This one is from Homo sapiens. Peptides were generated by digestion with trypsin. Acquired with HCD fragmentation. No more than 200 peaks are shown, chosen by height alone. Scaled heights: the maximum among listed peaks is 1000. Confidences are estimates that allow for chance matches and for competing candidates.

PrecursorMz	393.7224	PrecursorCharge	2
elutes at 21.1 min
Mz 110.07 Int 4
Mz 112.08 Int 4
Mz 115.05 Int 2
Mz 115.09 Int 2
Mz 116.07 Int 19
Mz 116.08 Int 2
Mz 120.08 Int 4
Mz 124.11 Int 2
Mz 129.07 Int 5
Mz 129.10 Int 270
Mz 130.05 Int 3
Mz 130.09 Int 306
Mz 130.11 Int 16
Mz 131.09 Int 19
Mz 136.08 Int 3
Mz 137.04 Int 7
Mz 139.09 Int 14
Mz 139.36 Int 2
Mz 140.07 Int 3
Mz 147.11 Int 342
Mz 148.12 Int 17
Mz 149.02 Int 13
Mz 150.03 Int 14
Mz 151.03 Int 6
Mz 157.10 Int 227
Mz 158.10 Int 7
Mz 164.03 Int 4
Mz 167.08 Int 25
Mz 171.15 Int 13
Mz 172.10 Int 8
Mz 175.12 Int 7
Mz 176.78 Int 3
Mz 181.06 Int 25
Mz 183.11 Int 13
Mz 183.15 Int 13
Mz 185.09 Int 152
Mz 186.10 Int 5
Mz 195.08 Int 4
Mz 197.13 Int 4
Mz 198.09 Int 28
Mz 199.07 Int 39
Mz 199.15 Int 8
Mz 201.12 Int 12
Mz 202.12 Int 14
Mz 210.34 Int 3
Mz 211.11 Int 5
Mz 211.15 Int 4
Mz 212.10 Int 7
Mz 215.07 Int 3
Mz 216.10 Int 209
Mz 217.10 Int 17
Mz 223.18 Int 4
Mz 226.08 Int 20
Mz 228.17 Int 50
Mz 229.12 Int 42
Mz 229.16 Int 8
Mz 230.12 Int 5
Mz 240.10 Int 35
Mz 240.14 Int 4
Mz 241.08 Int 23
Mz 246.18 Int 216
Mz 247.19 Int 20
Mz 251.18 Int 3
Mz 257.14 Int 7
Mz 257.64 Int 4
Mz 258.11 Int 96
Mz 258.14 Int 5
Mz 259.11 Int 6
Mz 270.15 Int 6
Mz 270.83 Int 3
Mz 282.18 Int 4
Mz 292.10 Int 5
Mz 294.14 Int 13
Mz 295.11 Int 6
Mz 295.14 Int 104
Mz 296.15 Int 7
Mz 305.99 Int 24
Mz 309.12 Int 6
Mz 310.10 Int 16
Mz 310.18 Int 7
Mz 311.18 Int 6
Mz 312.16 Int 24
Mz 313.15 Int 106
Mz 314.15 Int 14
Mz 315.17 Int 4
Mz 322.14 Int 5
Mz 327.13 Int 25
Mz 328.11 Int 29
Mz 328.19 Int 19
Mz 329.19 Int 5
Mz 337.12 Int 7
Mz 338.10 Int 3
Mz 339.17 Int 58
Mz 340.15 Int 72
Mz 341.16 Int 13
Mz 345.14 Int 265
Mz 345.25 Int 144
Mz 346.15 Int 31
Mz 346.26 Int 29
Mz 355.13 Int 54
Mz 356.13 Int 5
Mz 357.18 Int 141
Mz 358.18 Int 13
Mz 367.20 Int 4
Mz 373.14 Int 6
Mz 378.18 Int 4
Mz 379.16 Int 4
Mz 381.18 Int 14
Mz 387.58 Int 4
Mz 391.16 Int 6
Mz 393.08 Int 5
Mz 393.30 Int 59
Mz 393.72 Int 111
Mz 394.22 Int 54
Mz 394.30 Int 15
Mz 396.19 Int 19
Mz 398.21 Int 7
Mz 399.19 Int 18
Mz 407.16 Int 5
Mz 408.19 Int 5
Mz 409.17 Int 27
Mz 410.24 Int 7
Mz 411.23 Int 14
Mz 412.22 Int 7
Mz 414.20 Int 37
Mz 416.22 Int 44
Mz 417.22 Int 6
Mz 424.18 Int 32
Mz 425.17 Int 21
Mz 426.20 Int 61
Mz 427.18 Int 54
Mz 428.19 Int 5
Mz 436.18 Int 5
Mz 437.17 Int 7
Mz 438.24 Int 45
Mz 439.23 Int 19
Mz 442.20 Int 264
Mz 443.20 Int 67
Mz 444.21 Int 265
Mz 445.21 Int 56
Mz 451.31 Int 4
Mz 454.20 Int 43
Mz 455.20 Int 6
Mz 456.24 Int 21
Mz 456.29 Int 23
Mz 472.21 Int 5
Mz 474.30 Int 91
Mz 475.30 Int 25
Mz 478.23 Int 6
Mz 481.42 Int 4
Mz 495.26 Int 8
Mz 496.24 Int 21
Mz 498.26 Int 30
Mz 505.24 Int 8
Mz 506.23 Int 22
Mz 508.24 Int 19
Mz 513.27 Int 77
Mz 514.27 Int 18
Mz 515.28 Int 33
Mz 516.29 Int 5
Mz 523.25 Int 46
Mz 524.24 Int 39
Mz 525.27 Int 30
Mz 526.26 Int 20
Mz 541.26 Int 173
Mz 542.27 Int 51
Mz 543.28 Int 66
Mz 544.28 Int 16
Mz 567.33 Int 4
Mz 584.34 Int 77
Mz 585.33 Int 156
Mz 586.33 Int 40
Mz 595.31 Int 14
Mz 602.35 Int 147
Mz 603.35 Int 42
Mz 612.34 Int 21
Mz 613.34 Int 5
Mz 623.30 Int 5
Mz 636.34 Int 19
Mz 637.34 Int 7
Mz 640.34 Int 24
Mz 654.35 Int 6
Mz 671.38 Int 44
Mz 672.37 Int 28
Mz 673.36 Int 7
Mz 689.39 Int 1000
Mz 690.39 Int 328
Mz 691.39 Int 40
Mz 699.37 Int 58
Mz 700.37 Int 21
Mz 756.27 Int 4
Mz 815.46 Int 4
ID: PSQEVVK - 99%
PTMs: none
Formula: C34H59N9O12
Precursor error: +2.4 ppm
Explained intensity: 80%
Backbone bonds with an ion: 6 of 6
Protein match: Histone-lysine N-methyltransferase SMYD1 (SMYD1, Q8NB12)
Taxon: Homo sapiens
Neutral mass: 785.430 Da
Peak labels:
ion	m/z
y6	689.39
y1	147.11
y6 M+1	690.39
y1-17	130.09
y1-18	129.10
internal SQE	345.14
internal SQEV	444.21
b4	442.20
a2	157.10
y2	246.18
internal SQ	216.10
b5	541.26
y5-17	585.33
b2	185.09
y5	602.35
y3	345.25
internal QEV	357.18
precursor^2+	393.72
b3	313.15
b3-18	295.14
internal QE	258.11
y4	474.30
y5-18	584.34
a5	513.27
b4 M+1	443.20
internal QEV-18	339.17
internal SQEV M+1	445.21
precursor^2+ M+1	394.22
b5 M+1	542.27
y2-18	228.17
b5-18	523.25
y6-18	671.38
y5 M+1	603.35
internal EV	229.12
y5-17 M+1	586.33
y6 M+2	691.39
b5-17	524.24
a4	414.20
internal QE-18	240.10
b4-18	424.18
internal SQE M+1	346.15
y3 M+1	346.26
internal SQ-18	198.09
internal SQE-18	327.13
y4 M+1	475.30
b2-18	167.08
b6	640.34
y4-18	456.29
a6	612.34
b4-17	425.17
y2 M+1	247.19
y1-17 M+1	131.09
internal EVV	328.19
a5 M+1	514.27
y1 M+1	148.12
internal SQ M+1	217.10
y1-18 M+1	130.11
b3 M+1	314.15
internal QEV M+1	358.18
internal VV-28	171.15
internal EV-28	201.12
y2-17	229.16
internal VV	199.15
internal EVV-18	310.18
a2 M+1	158.10
b3-18 M+1	296.15
internal QE M+1	259.11
internal EV M+1	230.12
internal EVV M+1	329.19
b6-17	623.30
b2 M+1	186.10
a6 M+1	613.34
internal EV-18	211.11